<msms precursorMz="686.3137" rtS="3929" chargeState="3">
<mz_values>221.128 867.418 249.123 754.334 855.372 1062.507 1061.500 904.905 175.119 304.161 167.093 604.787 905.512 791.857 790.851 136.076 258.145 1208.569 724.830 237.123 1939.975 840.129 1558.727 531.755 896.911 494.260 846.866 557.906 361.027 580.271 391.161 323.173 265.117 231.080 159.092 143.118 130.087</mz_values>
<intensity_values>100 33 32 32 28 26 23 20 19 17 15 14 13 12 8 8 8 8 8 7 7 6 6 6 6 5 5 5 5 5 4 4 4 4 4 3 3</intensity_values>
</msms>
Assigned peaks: 175.119 y1, 221.128 a2, 249.123 b2, 304.161 y2, 580.271 y4, 604.787 y9²⁺, 724.830 y11-NH3²⁺, 754.334 y6, 790.851 y12²⁺, 846.866 y13-NH3²⁺, 855.372 y13²⁺, 867.418 y7, 904.905 y14²⁺, 1061.500 y8, 1062.507 y8 13C, 1208.569 y9
Match: TFVEDQEFH[Carbamidomethyl]ISSFEER
Match confidence: very likely
Molecular formula: C91H129N23O32; Calculated mass: 2055.9174 Da; Explained intensity: 73%; Cleavages seen: 10 of 15; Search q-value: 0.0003; Source protein: Titin (Ttn, A2ASS6); Residues: 1240-1255; Measured neutral mass: 2055.919 Da

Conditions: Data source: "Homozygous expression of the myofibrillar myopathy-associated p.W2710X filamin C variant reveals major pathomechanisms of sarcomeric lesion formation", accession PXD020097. Material from Mus musculus was analysed. Recorded for this sample: material: soleus muscle fiber sarcoplasm, laser-microdissected; extract: tryptic digest. The proteins had been digested by trypsin. Instrument for these spectra: Q Exactive.